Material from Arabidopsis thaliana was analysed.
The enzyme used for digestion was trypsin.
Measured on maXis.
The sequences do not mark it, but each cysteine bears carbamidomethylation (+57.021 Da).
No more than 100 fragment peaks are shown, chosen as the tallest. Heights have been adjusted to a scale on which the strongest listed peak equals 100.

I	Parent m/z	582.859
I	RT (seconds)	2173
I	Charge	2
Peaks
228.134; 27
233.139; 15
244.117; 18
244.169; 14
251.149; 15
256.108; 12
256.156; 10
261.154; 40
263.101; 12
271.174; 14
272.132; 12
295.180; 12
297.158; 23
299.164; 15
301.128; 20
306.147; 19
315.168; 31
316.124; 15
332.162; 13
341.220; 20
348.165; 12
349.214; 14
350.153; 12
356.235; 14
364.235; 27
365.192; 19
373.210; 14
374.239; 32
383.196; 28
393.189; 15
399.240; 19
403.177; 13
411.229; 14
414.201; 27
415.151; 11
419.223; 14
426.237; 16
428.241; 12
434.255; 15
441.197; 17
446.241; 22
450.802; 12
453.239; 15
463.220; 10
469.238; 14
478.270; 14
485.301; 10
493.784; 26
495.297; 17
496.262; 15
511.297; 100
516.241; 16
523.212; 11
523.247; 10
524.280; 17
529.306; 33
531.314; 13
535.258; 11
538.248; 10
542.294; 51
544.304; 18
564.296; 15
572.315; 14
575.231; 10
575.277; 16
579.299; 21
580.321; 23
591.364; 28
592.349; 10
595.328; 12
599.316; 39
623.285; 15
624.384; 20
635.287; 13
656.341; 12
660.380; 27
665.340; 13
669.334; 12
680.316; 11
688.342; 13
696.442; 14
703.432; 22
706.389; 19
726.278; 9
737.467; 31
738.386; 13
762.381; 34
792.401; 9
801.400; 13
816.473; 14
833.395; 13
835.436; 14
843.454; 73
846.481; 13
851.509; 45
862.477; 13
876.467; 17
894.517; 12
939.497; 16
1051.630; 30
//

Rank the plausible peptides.
LSLNLIHLNK
Assignment confidence: 99%

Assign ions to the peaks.
  261.154 y2
  374.239 y3
  411.229 b4-NH3
  511.297 y4
  624.384 y5
  737.467 y6
  851.509 y7
  1051.630 y9

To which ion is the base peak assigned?
That's y4 at m/z 511.297, in other words the last 4 residues (HLNK), charge 1+.